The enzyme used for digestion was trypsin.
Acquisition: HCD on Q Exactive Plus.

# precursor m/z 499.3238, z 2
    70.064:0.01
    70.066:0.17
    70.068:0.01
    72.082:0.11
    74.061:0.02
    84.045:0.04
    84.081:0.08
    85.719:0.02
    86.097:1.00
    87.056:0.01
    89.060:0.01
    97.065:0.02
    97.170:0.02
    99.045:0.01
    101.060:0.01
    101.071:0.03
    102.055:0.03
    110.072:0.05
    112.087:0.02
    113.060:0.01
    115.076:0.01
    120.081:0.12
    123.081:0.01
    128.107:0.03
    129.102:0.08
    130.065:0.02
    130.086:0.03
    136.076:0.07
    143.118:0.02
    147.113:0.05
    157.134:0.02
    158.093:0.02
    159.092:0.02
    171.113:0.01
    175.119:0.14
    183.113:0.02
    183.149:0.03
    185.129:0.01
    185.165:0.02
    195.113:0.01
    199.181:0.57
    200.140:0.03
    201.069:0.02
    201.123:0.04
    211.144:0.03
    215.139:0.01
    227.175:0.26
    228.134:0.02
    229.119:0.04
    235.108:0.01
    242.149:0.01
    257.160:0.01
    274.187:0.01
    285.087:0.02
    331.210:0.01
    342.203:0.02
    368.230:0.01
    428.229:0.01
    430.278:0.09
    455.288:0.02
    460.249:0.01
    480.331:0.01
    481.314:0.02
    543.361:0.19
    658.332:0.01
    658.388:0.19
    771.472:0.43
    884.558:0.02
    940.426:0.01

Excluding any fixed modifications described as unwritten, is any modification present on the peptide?
No reportable modification.

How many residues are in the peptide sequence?
9 residues.

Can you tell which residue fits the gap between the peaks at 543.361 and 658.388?
Measured gap 115.027 versus residue mass 115.027: a match to aspartate (D).

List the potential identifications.
LIIDLGVVR (secure, 99%)

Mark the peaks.
immonium V	72.08
immonium L/I	86.10
immonium R-17	112.09
int LG-28	143.12
y1-17	158.09
int LG	171.11
y1	175.12
a2	199.18
int ID-28	201.12
b2	227.18
int ID	229.12
y2-17	257.16
y2	274.19
int IID	342.20
y4	430.28
b4	455.29
y5	543.36
y6	658.39
y7	771.47
y8	884.56

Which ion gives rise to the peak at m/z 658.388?
mz=658.388; ion=y6; description=the last 6 residues (DLGVVR), charge 1+

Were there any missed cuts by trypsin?
There are none.

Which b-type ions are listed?
b2 and b4.

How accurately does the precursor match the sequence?
Theory gives m/z 499.3239; the error is then -0.1 ppm.